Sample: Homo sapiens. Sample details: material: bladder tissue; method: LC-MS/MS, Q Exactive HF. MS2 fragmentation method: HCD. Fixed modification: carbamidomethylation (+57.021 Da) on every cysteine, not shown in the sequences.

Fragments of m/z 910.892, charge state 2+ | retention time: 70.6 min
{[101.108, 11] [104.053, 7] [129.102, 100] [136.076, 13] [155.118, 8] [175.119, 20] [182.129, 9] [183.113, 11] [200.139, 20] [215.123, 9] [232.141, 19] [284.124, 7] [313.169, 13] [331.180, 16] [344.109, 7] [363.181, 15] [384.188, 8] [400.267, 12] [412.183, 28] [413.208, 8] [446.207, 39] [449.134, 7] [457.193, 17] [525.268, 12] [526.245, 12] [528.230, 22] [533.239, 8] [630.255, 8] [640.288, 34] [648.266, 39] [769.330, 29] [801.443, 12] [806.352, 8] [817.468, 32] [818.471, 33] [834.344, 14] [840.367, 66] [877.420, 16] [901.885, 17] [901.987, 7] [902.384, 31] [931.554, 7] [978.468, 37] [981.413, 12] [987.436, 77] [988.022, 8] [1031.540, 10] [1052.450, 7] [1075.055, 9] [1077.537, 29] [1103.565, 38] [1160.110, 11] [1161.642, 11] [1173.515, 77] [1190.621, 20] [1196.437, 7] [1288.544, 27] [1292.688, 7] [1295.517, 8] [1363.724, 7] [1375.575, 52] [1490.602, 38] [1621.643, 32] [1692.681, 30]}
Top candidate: KAMDSDWFAENYMGR
Probability correct: 99%
Matched intensity: 60% | Cleavages seen: 14 of 14 | Source protein: Trifunctional enzyme subunit beta, mitochondrial (HADHB, P55084) | Residues: 391-405 | Protein's organism: Homo sapiens | Measured neutral mass: 1819.769 Da | Residues whose order the peaks leave open: none
Peak assignments:
{[101.108, 11][a1] [104.053, 7][immonium M] [129.102, 100][n/a] [136.076, 13][immonium Y] [155.118, 8][n/a] [175.119, 20][y1] [182.129, 9][b2-H2O] [183.113, 11][b2-NH3] [200.139, 20][b2] [215.123, 9][n/a] [232.141, 19][y2] [284.124, 7][n/a] [313.169, 13][b3-H2O] [331.180, 16][b3] [344.109, 7][n/a] [363.181, 15][y3] [384.188, 8][n/a] [400.267, 12][n/a] [412.183, 28][n/a] [413.208, 8][n/a] [446.207, 39][b4] [449.134, 7][int MDSD] [457.193, 17][n/a] [525.268, 12][n/a] [526.245, 12][y4] [528.230, 22][n/a] [533.239, 8][b5] [630.255, 8][b6-H2O] [640.288, 34][y5] [648.266, 39][b6] [769.330, 29][y6] [801.443, 12][n/a] [806.352, 8][a7] [817.468, 32][n/a] [818.471, 33][n/a] [834.344, 14][b7] [840.367, 66][y7] [877.420, 16][n/a] [901.885, 17][parent-H2O^2] [901.987, 7][n/a] [902.384, 31][parent-NH3^2] [931.554, 7][n/a] [978.468, 37][n/a] [981.413, 12][b8] [987.436, 77][y8] [988.022, 8][n/a] [1031.540, 10][n/a] [1052.450, 7][b9] [1075.055, 9][n/a] [1077.537, 29][n/a] [1103.565, 38][n/a] [1160.110, 11][n/a] [1161.642, 11][n/a] [1173.515, 77][y9] [1190.621, 20][n/a] [1196.437, 7][n/a] [1288.544, 27][y10] [1292.688, 7][n/a] [1295.517, 8][n/a] [1363.724, 7][n/a] [1375.575, 52][y11] [1490.602, 38][y12] [1621.643, 32][y13] [1692.681, 30][y14]}